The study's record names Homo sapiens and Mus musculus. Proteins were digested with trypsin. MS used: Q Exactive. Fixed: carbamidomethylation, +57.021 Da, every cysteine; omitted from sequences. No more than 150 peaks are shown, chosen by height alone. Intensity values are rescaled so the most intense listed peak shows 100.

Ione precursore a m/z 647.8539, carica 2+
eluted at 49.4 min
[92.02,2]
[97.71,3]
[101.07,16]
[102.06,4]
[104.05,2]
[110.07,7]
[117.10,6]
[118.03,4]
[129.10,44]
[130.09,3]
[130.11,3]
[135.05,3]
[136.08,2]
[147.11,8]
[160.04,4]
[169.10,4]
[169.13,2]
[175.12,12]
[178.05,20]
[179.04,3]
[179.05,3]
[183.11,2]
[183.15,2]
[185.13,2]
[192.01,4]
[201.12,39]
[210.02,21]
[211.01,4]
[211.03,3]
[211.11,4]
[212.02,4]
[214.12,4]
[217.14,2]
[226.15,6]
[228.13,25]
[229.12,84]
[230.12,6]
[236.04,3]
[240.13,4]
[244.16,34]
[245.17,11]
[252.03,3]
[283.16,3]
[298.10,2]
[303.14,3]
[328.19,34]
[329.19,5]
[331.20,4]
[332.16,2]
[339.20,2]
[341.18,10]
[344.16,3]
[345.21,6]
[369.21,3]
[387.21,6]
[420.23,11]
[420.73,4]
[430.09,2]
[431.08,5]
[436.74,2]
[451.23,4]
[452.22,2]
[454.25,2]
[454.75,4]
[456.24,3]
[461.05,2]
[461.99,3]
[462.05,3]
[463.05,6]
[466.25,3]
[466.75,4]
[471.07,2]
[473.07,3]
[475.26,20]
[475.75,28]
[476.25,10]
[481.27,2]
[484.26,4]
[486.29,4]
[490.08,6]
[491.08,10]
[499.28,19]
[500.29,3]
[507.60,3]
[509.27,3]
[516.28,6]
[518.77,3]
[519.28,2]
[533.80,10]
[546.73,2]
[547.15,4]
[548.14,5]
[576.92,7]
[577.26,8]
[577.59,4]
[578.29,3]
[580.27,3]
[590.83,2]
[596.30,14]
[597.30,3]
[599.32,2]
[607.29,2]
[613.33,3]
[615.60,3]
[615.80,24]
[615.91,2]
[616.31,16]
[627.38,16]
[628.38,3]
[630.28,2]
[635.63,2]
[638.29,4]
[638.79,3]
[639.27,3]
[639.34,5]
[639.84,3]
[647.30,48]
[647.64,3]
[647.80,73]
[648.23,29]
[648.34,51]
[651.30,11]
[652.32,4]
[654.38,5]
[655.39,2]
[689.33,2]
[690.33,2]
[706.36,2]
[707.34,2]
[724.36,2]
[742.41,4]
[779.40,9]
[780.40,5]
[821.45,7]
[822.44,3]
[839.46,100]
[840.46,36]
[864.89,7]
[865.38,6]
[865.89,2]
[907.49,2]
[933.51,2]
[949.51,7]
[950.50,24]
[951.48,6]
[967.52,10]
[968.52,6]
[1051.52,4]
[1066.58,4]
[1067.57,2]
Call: DLVQPDKPASPK - 99%
PTMs: none
Theoretical neutral mass: 1293.6929 Da
Precursor error: +0.3 ppm
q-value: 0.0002
Precursor neutral mass: 1293.693 Da
Ions assigned:
147.11,y1
244.16,y2
331.20,y3
499.28,y5
627.38,y6
742.41,y7
839.46,y8
420.23,y8^2
967.52,y9
484.26,y9^2
1066.58,y10
533.80,y10^2
229.12,b2
328.19,b3
456.24,b4
129.10,y1-18
130.09,y1-17
226.15,y2-18
481.27,y5-18
821.45,y8-18
822.44,y8-17
949.51,y9-18
950.50,y9-17
475.26,y9-18^2
475.75,y9-17^2
211.11,b2-18
651.30,b6-17
201.12,a2
639.34,precursor-17^2
169.10,int. PA
228.13,int. VQ
341.18,int. PDK
509.27,int. PDKPA
596.30,int. PDKPAS
101.07,Imm-Q
130.11,y1-18 M+1
230.12,b2 M+1
245.17,y2 M+1
329.19,b3 M+1
420.73,y8^2 M+1
476.25,y9-17^2 M+1
500.29,y5 M+1
597.30,int. PDKPAS M+1
639.84,precursor-17^2 M+1
840.46,y8 M+1
968.52,y9 M+1
1067.57,y10 M+1